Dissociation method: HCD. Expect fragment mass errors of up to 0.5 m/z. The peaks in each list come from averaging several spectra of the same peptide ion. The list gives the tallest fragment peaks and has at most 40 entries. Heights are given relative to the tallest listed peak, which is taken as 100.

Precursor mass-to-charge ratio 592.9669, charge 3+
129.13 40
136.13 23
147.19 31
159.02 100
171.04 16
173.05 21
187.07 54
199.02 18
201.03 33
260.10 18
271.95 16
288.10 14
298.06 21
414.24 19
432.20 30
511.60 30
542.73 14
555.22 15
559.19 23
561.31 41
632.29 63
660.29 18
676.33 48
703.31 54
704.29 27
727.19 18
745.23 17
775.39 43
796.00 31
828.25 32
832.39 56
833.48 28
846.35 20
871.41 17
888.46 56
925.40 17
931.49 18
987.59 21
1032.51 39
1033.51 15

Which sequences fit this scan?
DATDDKVTVEAAEATLK, probability 99%

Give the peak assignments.
a2 = 159.02, y6 = 632.29, y8 = 832.39, y7 = 703.31, b2 = 187.07, y5 = 561.31, y1-H2O = 129.13, y10 = 1032.51, y1 = 147.19, y15²⁺ = 796.00, y4 = 432.20, y8 M+1 = 833.48, y7 M+1 = 704.29, b8 = 846.35, y4-H2O = 414.24, b7-H2O = 727.19, y9 = 931.49, y2 or a3 = 260.10, b7 or y14²⁺ = 745.23, y10 M+1 = 1033.51, b3 = 288.10

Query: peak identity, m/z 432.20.
At m/z 432.20: y4, corresponding to the last 4 residues (ATLK), charge 1+.